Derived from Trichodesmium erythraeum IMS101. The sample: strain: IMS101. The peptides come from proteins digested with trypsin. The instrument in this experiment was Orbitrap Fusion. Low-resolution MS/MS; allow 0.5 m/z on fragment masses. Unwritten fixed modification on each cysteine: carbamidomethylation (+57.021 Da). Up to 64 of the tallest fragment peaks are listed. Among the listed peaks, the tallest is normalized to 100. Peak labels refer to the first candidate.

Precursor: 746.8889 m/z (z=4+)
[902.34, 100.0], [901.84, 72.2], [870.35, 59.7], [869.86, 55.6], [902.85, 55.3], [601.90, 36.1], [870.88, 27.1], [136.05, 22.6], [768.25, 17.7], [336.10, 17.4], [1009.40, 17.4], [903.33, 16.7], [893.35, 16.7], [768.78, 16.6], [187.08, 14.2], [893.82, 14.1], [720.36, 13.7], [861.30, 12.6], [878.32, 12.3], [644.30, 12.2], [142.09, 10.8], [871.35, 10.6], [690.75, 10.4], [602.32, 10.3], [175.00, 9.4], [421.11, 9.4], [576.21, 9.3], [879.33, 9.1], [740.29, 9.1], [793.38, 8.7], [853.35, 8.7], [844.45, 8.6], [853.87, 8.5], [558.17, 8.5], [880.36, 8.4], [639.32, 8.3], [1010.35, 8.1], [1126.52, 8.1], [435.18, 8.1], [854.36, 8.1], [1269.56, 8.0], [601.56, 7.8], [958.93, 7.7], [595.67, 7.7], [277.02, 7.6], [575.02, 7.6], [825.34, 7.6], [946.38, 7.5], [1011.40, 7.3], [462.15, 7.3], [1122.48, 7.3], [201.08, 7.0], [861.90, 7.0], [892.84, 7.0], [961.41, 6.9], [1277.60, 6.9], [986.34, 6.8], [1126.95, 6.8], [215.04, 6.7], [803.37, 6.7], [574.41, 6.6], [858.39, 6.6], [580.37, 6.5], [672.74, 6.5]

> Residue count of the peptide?
Residues: 27.

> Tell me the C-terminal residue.
R = arginine.

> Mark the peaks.
y1+ +R = 175.00, y3+ +M[+15.9949]I = 435.18, y6+ +SVV = 720.36, y8+ +EH = 986.34, y13++ = 768.25, y15++ +GI = 853.35, y16++ +P = 902.34, y16+++ = 601.90, y20++ = 1126.52, b2+ +LT = 215.04, y15-H2O++ = 844.45, a2+ = 187.08, b17-H2O++ or y23-H2O+++ = 870.35, Y immonium = 136.05

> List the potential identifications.
#1 LTSGFEVTAYIPGIGHNLQEHSVVM[+15.9949]IR, probability 99%

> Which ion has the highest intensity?
The annotation at m/z 902.34 is y16++, which stands for the last 16 residues (PGIGHNLQEHSVVMIR), charge 2+.

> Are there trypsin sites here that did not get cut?
No missed cleavages.

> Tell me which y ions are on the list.
y1, y3, y6, y8, y13, y15, y16 and y20.

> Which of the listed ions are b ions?
b2.